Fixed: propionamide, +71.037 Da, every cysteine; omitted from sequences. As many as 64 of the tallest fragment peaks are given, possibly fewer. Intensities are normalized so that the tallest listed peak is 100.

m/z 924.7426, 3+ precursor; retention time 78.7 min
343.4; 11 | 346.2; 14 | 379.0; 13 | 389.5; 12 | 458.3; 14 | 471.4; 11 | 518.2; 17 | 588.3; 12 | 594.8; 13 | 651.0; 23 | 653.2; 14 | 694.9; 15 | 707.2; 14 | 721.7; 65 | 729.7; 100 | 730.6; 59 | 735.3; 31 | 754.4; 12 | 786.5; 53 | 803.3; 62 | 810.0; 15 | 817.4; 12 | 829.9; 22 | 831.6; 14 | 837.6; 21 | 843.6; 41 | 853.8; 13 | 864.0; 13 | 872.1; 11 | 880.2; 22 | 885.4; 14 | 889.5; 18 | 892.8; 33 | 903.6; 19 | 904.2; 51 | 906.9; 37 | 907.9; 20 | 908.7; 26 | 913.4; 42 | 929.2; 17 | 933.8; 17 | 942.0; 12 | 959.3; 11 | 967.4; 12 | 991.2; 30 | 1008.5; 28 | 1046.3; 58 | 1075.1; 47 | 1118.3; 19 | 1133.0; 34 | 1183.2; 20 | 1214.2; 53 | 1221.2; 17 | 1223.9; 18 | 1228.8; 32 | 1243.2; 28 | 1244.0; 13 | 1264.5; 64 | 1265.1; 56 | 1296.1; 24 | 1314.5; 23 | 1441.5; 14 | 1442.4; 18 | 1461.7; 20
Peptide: LMTYDDDM(+15.99)TVLPGHGENTDIAYER (prob. 99%)
Elemental formula: C117H178N30O44S2
Monoisotopic mass: 2771.2055 Da
Mass error: +0.2 ppm
Bond coverage: 9 of 23
Organism: Eubacterium maltosivorans
Precursor neutral mass: 2771.206 Da
Order not shown by the fragments: L1-M2, D6-V10, P12-G13, G15-I20, A21-R24
Marked peaks: 729.7 y13^2+; 786.5 y14^2+; 1075.1 y19^2+; 1133.0 y20^2+; 1214.2 y21^2+; 810.0 y21^3+; 1264.5 y22^2+; 843.6 y22^3+; 346.2 b3; 1314.5 b11; 735.3 b13^2+; 803.3 b14^2+; 1118.3 b20^2+

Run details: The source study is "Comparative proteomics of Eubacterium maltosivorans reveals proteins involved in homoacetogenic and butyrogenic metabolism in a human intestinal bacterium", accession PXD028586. The sample originates from Eubacterium maltosivorans. Enzyme: trypsin. Fragmentation: CID; instrument: LTQ Orbitrap. The fragment scans are low resolution (about ±0.5 m/z).